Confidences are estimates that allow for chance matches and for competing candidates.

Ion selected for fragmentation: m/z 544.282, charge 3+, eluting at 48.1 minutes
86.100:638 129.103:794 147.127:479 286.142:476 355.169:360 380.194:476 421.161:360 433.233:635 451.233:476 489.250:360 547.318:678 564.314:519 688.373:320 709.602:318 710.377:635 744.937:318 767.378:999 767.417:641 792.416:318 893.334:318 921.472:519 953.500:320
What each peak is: 547.318 y5+ | 710.377 y6+ | 380.194 b3+ | 451.233 b4+ | 564.314 b5+ | 921.472 b8+ | 129.103 y1-H2O+ | 86.100 imm. L/I
Call: EHIAINWGYAEVTK (prob. 90%)
PTMs: none; Calculated mass: 1629.8151 Da; Cleavages seen: 5 of 13; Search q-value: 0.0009; Source protein: ATP synthase epsilon chain (atpC, A0A2T6QFM2); Protein positions: 60-73; Taxon: Helicobacter pylori; Order taken from the database: E1-I3, N6-G8, A10-K14

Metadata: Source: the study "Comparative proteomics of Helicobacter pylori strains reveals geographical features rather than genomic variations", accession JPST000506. Sample details: organism: Helicobacter pylori. The peptides result from digestion with trypsin.